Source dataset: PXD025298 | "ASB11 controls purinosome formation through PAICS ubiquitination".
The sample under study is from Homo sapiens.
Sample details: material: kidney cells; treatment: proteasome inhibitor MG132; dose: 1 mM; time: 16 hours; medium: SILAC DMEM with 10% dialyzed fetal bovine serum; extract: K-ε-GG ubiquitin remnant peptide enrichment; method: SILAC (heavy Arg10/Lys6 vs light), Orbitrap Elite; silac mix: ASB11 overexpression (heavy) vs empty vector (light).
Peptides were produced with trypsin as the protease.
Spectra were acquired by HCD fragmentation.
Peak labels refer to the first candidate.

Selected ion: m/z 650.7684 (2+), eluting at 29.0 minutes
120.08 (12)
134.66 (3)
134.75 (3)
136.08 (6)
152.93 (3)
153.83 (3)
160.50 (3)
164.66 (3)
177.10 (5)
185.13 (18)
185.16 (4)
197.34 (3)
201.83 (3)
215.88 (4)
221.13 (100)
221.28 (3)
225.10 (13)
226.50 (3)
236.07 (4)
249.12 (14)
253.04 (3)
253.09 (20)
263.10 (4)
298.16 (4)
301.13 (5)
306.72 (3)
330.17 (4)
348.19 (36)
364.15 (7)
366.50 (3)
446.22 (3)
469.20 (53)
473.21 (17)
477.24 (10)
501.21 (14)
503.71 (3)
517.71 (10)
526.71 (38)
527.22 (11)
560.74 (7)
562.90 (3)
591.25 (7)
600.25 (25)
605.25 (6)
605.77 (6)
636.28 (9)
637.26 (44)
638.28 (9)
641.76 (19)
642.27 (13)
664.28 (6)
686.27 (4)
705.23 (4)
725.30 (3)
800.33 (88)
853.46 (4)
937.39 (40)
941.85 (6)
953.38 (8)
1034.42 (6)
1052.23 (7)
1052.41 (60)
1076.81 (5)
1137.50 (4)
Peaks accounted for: 185.13 = y1 +R(+10), 348.19 = y2 +Y, 477.24 = y3 +E, 637.26 = y4 +C(cam), 800.33 = y5 +Y, 937.39 = y6 +H, 469.20 = y6^2, 1052.41 = y7 +D, 526.71 = y7^2, 600.25 = y8^2 +F, 249.12 = b2 +TF, 364.15 = b3 +D, 501.21 = b4 +H, 664.28 = b5 +Y, 591.25 = y8-H2O^2, 221.13 = a2, 473.21 = a4, 636.28 = a5, 641.76 = p-H2O^2, 225.10 = internal DH-CO, 253.09 = internal DH, 263.10 = internal FD, 301.13 = internal HY, 120.08 = imm(F), 136.08 = imm(Y), 527.22 = y7^2+i, 642.27 = p-H2O^2+i
Match: TFDHYC(cam)EYR(+10)
Estimated confidence: almost certain
Not ruled out: n/a
Modified residues: carbamidomethylation on C6 and a heavy SILAC label on R9; Error: +0.4 ppm; Matched intensity: 81%; Bond coverage: 8 of 8; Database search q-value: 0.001; Protein: Cytoplasmic dynein 1 heavy chain 1 (DYNC1H1, Q14204); Order not fixed by the main ion series: none